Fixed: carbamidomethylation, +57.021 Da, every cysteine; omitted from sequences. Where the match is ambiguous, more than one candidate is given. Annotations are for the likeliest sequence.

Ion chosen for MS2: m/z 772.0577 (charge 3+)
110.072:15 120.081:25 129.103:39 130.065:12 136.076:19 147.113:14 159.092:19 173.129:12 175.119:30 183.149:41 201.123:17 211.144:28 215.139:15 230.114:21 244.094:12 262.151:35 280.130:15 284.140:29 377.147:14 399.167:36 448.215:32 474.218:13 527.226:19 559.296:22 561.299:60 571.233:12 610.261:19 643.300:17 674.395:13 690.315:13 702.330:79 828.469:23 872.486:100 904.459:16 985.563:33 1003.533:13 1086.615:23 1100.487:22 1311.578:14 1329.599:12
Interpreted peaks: 175.119: y1+, 262.151: y2+, 448.215: y4+, 561.299: y5+, 872.486: y8+, 985.563: y9+, 1086.615: y10+, 474.218: b4+, 702.330: b6+, 1100.487: b9+, 1329.599: b11+, 571.233: b5-H2O+, 1311.578: b11-H2O+, 183.149: int(LP-CO), 211.144: int(LP), 215.139: int(TL), 230.114: int(QT), 244.094: int(DQ), 284.140: int(PW), 399.167: int(PWD), 527.226: int(PWDQ), 159.092: immonium W
Best candidate: KTEDDLPWDQTLTPIIGESR
Match confidence: 99%
Modified residues: none; Molecular formula: C101H160N26O36; Theoretical neutral mass: 2313.1489 Da; Intensity explained: 68%; Bonds covered: 10 of 19; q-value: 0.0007; Protein: Uncharacterized protein LOC118276831 isoform X1 (LOC118276831, A0A9R0E061); Position in protein: 807-826; Taxon: Spodoptera frugiperda; Precursor neutral mass: 2313.151 Da; Residues the ladder does not order: K1-D4, D5-L6, P7-D9, T13-I15, G17-E18

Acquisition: The study covers Spodoptera frugiperda and Trichoplusia ni. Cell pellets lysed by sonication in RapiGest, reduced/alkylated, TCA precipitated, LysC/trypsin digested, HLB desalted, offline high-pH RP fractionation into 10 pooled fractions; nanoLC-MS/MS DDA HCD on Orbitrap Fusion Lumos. The digesting enzyme was trypsin. The software merged each recognised isotope cluster into one peak at charge 1.